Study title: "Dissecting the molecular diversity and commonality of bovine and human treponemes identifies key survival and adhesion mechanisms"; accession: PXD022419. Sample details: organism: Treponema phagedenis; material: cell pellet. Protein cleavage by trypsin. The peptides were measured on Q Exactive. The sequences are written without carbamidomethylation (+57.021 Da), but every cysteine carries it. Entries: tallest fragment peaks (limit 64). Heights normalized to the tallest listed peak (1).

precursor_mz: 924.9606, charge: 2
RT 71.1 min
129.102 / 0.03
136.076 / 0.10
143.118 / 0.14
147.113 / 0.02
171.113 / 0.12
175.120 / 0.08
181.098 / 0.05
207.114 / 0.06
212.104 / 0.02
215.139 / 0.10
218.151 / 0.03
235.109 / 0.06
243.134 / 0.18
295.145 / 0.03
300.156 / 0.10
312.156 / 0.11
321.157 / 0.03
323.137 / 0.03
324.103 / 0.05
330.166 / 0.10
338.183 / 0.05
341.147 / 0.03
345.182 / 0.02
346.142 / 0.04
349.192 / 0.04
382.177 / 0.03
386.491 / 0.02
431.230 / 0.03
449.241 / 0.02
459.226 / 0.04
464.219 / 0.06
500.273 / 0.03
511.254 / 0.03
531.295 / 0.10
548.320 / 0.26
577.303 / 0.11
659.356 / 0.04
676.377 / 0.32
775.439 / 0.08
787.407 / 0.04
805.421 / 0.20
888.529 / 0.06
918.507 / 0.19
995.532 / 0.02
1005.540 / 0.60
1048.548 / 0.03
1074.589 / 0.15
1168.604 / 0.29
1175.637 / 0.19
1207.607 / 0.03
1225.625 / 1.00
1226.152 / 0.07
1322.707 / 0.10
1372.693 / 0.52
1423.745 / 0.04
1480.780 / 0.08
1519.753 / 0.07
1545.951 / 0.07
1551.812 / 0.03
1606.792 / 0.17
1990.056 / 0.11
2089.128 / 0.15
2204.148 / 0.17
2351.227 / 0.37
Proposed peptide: LESFFGYSLEQPIYR
Est. probability: 99%
Molecular formula: C88H125N19O25
Mass error: -1.5 ppm
Bonds covered: 12 of 14
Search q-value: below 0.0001
Neutral mass: 1847.907 Da
Annotation: 175.12 (y(1)), 338.18 (y(2)), 548.32 (y(4)), 676.38 (y(5)), 805.42 (y(6)), 918.51 (y(7)), 1005.54 (y(8)), 1168.60 (y(9)), 1225.63 (y(10)), 1372.69 (y(11)), 1519.75 (y(12)), 1606.79 (y(13)), 243.13 (b(2)), 330.17 (b(3)), 321.16 (y(2)-17), 531.30 (y(4)-17), 659.36 (y(5)-17), 787.41 (y(6)-18), 1207.61 (y(10)-18), 312.16 (b(3)-18), 459.23 (b(4)-18), 215.14 (a(2)), 207.11 (internal-SF-28), 235.11 (internal-SF), 295.15 (internal-FF), 382.18 (internal-SFF), 136.08 (imm. Y)